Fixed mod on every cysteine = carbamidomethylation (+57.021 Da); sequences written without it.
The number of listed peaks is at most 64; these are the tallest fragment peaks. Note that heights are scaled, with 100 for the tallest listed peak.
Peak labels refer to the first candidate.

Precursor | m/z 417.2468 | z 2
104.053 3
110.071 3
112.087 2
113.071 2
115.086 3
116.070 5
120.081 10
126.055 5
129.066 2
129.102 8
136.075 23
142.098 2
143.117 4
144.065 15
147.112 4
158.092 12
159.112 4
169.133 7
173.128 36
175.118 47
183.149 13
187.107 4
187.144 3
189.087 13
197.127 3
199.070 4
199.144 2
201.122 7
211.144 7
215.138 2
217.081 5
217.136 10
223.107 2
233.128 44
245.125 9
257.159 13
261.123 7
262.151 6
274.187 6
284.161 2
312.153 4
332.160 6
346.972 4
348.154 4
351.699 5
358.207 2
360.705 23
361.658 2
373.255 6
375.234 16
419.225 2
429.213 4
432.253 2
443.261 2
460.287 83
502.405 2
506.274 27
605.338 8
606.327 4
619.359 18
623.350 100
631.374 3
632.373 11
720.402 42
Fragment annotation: [(175.12, "y1 +R"), (274.19, "y2 +V"), (373.26, "y3 +V"), (460.29, "y4 +S"), (623.35, "y5 +Y"), (720.40, "y6 +P"), (360.71, "y6 2+"), (211.14, "b2 +LP"), (158.09, "y1-NH3"), (257.16, "y2-NH3"), (443.26, "y4-NH3"), (605.34, "y5-H2O"), (606.33, "y5-NH3"), (351.70, "y6-H2O 2+"), (183.15, "a2"), (159.11, "int SV-CO"), (187.11, "int SV"), (199.14, "int VV"), (233.13, "int PY-CO"), (261.12, "int PY"), (348.15, "int PYS"), (112.09, "immonium R-NH3"), (136.08, "immonium Y")]
Likeliest peptide: LPYSVVR - 0.85; else IPYSVVR - 0.15
The I/L forms fit the peaks equally well.
Molecular formula: C39H64N10O10; Calculated mass: 832.4807 Da; Precursor mass error: -2.0 ppm; Backbone bonds with an ion: 6 of 6; Order not fixed by the main ion series: none

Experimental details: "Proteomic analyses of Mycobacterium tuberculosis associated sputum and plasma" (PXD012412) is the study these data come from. Species listed for the study: Mycobacterium tuberculosis and Homo sapiens. Protein digestion was performed with trypsin. Acquisition details: instrument Q Exactive, fragmentation HCD.